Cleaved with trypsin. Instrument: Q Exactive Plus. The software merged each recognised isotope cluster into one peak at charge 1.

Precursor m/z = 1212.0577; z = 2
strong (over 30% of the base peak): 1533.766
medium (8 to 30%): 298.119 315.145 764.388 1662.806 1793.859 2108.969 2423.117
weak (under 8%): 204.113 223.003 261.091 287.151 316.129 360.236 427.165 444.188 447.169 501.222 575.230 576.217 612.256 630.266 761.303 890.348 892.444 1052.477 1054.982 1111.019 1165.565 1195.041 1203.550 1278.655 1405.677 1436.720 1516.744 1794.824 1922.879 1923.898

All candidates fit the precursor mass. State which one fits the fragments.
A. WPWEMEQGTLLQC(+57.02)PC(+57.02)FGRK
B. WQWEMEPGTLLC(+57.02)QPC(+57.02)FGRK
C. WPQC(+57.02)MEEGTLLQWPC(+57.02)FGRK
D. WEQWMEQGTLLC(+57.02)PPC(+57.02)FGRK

Option B.

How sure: high, 99%
Fragment ions:
y(13)+ 1533.766
b(2)+ 315.145
y(6)+ 764.388
b(2)-NH3+ 298.119
precursor+ 2423.117
y(14)+ 1662.806
y(15)+ 1793.859
y(17)+ 2108.969
b(4)+ 630.266
y(8)+ 1052.477
b(6)+ 890.348
b(3)+ 501.222
y(9)+ 1165.565
internal-WE 316.129
y(13)-NH3+ 1516.744
internal-WEM 447.169
b(5)+ 761.303
y(10)+ 1278.655
precursor-NH3++ 1203.550
y(7)+ 892.444
y(12)+ 1436.720
y(16)+ 1922.879
internal-EM 261.091
a(2)+ 287.151
internal-QWE 444.188
b(4)-H2O+ 612.256
y(17)++ 1054.982
y(3)+ 360.236
internal-QWEM 575.230